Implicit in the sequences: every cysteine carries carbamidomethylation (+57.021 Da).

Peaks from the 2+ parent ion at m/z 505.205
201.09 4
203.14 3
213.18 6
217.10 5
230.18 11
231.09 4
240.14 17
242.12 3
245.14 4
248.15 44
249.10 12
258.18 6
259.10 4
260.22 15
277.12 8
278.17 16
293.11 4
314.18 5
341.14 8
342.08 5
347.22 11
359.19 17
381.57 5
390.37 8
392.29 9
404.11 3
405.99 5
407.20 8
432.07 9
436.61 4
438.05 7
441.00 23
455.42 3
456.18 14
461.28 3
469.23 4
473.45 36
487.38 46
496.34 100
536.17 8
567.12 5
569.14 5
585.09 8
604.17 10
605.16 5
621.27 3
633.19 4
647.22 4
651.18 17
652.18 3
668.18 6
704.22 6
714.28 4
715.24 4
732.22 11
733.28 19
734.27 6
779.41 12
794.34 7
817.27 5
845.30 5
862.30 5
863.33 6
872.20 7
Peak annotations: 278.17 is y(2) +MK; 441.00 is y(3) +Y; 604.17 is y(4) +Y; 733.28 is y(5) +E; 862.30 is y(6) +E; 277.12 is b(2) +M(ox)E; 405.99 is b(3) +E; 569.14 is b(4) +Y; 732.22 is b(5) +Y; 863.33 is b(6) +M; 260.22 is y(2)-H2O; 714.28 is b(5)-H2O; 496.34 is prec-H2O++; 605.16 is y(4) iso1; 734.27 is y(5) iso1
Best hit: M(ox)EEYYMK
Assignment confidence: 99%
Theoretical neutral mass: 1008.3933 Da; Cleavages seen: 6 of 6; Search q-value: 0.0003; Species: Bacillus subtilis; Precursor neutral mass: 1008.395 Da

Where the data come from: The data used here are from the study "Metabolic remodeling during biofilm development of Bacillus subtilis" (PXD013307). Species: Bacillus subtilis subsp. subtilis NCIB 3610 = ATCC 6051 = DSM 10. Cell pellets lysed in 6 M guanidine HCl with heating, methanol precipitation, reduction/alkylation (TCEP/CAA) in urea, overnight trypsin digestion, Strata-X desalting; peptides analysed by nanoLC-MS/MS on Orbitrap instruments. Sample details: strain: NCIB 3610; material: pellicle biofilm cells; time: 28 h. Digestion enzyme: trypsin. The experiment used HCD for fragmentation. Fragments were measured at unit resolution, so match them within 0.5 m/z.